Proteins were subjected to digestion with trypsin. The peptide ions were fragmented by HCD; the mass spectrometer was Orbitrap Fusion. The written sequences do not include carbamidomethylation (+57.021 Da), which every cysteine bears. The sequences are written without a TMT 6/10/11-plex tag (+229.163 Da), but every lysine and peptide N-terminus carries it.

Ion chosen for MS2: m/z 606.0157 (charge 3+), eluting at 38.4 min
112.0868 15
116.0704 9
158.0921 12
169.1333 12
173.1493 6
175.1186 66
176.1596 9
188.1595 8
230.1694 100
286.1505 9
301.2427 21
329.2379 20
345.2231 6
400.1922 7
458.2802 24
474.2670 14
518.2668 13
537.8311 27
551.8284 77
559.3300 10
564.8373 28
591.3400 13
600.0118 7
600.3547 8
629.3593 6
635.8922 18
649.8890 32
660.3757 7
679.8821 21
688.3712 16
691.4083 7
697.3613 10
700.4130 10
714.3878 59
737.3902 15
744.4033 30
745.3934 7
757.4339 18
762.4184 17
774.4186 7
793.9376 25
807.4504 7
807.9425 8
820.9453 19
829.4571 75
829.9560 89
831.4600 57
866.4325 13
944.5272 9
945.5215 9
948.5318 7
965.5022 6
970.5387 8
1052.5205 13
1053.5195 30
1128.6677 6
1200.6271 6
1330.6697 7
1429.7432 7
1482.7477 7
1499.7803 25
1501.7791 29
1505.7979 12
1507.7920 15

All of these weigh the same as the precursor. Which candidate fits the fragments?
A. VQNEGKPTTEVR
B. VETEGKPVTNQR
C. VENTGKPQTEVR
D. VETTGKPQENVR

VETEGKPVTNQR, labeled B. Looking at matched b and y ions, we get 3 for A, 18 for B, 5 for C and 9 for D.

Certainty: 99%
Annotated peaks: 230.1694: tag ion; 551.8284: b(6)^2; 175.1186: y(1); 714.3878: y(6); 649.8890: b(8)^2; 744.4033: y(11)^2; 564.8373: y(8)^2; 458.2802: b(2); 679.8821: y(10)^2; 301.2427: a(1); 329.2379: b(1); 757.4339: b(10)^2; 688.3712: b(4); 112.0868: immonium R-17; 518.2668: y(4); 158.0921: y(1)-17; 700.4130: b(9)^2; 559.3300: b(3); 697.3613: y(6)-17; 286.1505: y(2)-17; 600.3547: b(7)^2; 600.0118: precursor-18^3; 400.1922: y(3)-17; 745.3934: b(5); 660.3757: a(4); 691.4083: b(9)-18^2; 1128.6677: y(8); 629.3593: y(9)^2